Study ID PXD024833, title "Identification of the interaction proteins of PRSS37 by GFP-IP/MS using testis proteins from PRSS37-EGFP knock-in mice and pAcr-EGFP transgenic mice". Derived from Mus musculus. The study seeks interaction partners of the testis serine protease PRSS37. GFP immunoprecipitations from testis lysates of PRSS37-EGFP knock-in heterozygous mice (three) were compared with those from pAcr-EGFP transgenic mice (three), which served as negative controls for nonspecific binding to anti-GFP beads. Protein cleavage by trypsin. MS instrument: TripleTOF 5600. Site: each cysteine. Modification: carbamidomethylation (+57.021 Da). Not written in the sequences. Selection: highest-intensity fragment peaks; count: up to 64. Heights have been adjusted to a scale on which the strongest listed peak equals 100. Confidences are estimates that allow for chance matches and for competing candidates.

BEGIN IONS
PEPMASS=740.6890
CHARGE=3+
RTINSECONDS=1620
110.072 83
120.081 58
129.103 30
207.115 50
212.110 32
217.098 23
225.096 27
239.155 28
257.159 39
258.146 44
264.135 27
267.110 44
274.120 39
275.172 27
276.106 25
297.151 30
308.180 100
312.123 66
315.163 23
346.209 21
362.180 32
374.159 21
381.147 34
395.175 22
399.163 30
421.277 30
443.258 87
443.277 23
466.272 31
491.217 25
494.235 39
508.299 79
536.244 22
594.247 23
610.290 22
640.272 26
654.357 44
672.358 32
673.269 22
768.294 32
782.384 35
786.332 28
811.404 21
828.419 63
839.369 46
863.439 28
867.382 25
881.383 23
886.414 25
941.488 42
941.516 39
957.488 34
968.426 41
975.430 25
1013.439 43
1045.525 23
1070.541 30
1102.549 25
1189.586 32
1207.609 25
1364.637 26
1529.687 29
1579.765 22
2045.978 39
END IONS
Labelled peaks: 275.172 -> y2; 346.209 -> y3; 443.258 -> y4; 654.357 -> y6; 828.419 -> y8; 941.516 -> y9; 1070.541 -> y10; 1207.609 -> y11; 2045.978 -> y18; 399.163 -> b4; 786.332 -> b7; 1013.439 -> b9; 640.272 -> b11²⁺; 129.103 -> y1-H2O; 257.159 -> y2-H2O; 258.146 -> y2-NH3; 811.404 -> y8-NH3; 1189.586 -> y11-H2O; 381.147 -> b4-H2O; 494.235 -> b5-H2O; 768.294 -> b7-H2O; 867.382 -> b8-H2O; 110.072 -> immonium H
Candidates, best first:
#1 SSHSICNVQHELSSPNPAQK - 0.99
Error: +2.8 ppm
Explained intensity: 39%
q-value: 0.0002
Organism: Mus musculus
Precursor neutral mass: 2219.045 Da
Order not shown by the fragments: H3-S4, I5-N7, V8-Q9, P15-N16, Q19-K20